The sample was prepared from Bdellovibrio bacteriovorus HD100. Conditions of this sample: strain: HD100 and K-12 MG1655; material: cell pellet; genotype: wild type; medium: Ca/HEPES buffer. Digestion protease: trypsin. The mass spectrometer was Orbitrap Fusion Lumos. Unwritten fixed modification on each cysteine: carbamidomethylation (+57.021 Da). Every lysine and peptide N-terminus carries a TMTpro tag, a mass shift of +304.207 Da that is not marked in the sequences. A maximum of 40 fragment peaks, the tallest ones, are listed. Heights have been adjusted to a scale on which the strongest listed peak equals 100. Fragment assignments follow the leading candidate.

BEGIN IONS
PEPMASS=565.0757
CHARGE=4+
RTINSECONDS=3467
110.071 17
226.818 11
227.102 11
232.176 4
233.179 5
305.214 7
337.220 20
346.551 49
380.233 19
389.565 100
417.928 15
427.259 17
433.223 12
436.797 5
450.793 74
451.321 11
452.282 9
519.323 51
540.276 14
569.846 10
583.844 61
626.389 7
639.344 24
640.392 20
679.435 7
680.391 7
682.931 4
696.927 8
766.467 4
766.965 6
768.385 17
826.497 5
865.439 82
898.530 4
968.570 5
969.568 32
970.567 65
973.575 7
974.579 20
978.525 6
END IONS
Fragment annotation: 389.57 (b4^3), 865.44 (y7), 450.79 (b2^2), 583.84 (b4^2), 519.32 (b3^2), 346.55 (b3^3), 639.34 (y5), 640.39 (b5^2), 427.26 (b5^3), 768.39 (y6), 110.07 (immonium H), 540.28 (y4), 433.22 (y7^2), 227.10 (internal PE), 696.93 (b6^2), 305.21 (intact tag), 978.53 (y8)
First choice: YKHEIIPEVTYTR (firm)
Modifications: only the fixed ones
Elemental formula: C92[13C]14H167N21[15N]4O28
Intensity explained: 67%
Species: Bdellovibrio bacteriovorus
Observed mass: 2256.274 Da